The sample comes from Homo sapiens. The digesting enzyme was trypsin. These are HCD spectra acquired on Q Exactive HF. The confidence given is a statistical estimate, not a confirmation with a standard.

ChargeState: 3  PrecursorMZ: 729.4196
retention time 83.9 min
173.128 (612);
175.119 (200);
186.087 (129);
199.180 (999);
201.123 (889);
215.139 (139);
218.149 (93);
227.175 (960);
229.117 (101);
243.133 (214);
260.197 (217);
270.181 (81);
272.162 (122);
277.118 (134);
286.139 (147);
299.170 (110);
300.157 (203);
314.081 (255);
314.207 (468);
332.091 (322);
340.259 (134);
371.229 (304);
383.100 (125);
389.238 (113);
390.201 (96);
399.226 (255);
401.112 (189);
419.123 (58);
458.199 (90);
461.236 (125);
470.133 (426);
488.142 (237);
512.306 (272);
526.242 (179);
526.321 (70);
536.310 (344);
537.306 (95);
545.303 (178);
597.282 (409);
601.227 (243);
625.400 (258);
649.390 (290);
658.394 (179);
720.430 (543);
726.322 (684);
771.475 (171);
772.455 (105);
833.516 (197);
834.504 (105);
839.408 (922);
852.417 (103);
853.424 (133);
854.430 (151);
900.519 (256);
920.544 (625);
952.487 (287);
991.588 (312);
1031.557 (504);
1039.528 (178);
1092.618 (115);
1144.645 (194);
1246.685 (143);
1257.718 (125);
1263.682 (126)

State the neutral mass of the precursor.
Computed: 2185.237 Da. Method: (m/z − 1.00728) × 3.

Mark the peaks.
  260.197 y2 +IK
  389.238 y3 +E
  536.310 y4 +F
  649.390 y5 +L
  720.430 y6 +A
  833.516 y7 +I
  920.544 y8 +S
  991.588 y9 +A
  1092.618 y10 +T
  1263.682 y12 +GN
  227.175 b2 +IL
  340.259 b3 +I
  526.321 b5 +EG
  625.400 b6 +V
  371.229 y3-H2O
  1246.685 y12-NH3
  199.180 a2
  270.181 GVL internal
  272.162 ASI internal
  286.139 EGV internal
  299.170 LGQ internal
  300.157 IEG internal
  390.201 LFE internal
  399.226 IEGV internal
  461.236 ALFE internal

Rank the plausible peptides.
ILIEGVLGQGNTASIALFEIK [99%]
Probably mixed in: TVLIMELINNVAK, 2+, precursor 729.42. Ions: b2 201.123, y2 218.149, b3 314.207, y5 545.303, y7 771.475, y8 900.519, y9 1031.557, y10 1144.645, y11 1257.718